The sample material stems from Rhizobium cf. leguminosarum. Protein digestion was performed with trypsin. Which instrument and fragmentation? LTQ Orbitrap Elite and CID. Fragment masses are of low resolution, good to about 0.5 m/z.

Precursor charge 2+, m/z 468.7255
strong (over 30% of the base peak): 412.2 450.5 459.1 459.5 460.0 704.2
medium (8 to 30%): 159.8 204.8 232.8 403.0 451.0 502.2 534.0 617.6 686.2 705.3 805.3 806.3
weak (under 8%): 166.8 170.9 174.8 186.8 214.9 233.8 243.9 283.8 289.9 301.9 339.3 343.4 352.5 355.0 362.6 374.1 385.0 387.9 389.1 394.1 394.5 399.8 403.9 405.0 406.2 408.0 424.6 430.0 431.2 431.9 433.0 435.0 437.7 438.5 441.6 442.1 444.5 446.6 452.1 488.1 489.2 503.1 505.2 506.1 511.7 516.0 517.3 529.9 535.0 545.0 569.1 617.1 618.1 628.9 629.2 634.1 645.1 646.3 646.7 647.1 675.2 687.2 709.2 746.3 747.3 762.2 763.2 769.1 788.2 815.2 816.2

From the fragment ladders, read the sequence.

The precursor at m/z 468.7255, charge 2+, has a neutral mass of 935.436 Da.

y-ion ladder, read starting at the C-terminus, from H2O plus a proton (19.018):
y1 174.8: +155.8 = R
y2 289.9: +115.1 = D
y3 403.0: +113.1 = L/I
y4 502.2: +99.2 = V
y5 617.1: +114.9 = D
y6 704.2: +87.1 = S
y7 805.3: +101.1 = T
From the final y ion to the full peptide (MH+): 131.1 = M

b ladder (N-terminus first), start = proton (1.007):
b2 232.8: +231.8 = a gap that fits M + T (order open)
b4 435.0: +202.2 = a gap that fits A + M, or D + S, or T + T (order open)
b5 534.0: +99.0 = V
Mass difference, last b ion to MH+ minus H2O: 384.4 = a stretch of undetermined residues

The peptide comes out as MTSDVLDR, calculated mass 935.438 Da. The mass differences alone cannot distinguish L from I.

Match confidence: 99%
Marked peaks: 174.8 y1 +R, 289.9 y2 +D, 403.0 y3 +L, 502.2 y4 +V, 617.1 y5 +D, 704.2 y6 +S, 805.3 y7 +T, 232.8 b2 +MT, 435.0 b4 +SD, 534.0 b5 +V, 686.2 y6-H2O, 214.9 b2-H2O, 301.9 b3-H2O, 516.0 b5-H2O, 629.2 b6-H2O, 204.8 a2, 459.5 p-H2O 2+, 403.9 y3 isotope, 503.1 y4 isotope, 535.0 b5 isotope, 705.3 y6 isotope, 806.3 y7 isotope